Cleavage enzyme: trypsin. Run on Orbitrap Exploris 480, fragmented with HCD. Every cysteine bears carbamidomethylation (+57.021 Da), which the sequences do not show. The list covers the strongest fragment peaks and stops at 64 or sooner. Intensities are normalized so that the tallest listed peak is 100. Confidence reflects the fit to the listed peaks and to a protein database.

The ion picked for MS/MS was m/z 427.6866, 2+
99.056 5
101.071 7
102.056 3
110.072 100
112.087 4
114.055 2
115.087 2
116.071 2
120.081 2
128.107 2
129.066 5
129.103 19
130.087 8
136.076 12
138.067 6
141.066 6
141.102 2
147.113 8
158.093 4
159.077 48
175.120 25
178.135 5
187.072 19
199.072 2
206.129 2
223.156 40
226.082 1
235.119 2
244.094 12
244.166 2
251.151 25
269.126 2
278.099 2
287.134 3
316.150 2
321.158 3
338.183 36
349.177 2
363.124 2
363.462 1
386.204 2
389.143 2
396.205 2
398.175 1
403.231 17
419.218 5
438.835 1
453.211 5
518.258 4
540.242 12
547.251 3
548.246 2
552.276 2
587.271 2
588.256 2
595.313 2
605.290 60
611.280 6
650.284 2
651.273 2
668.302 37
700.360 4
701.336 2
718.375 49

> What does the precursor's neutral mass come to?
Neutral mass: 853.359 Da; formula: (m/z − 1.00728) × 2.

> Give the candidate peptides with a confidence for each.
1) DAGASDYR, probability 0.99

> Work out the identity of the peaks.
imm. R-17 = 112.09 | imm. Y = 136.08 | y1-17 = 158.09 | a2 = 159.08 | y1 = 175.12 | b2 = 187.07 | b3-18 = 226.08 | b3 = 244.09 | int(AGAS) = 287.13 | y2-17 = 321.16 | y2 = 338.18 | y3 = 453.21 | y4 = 540.24 | y5 = 611.28 | y6-17 = 651.27 | y6 = 668.30
Likely interfering peptide: HLSDVER [z=2] - b2 = 251.15 | y3 = 403.23 | y4 = 518.26 | b5 = 552.28 | y5 = 605.29 | y6 = 718.38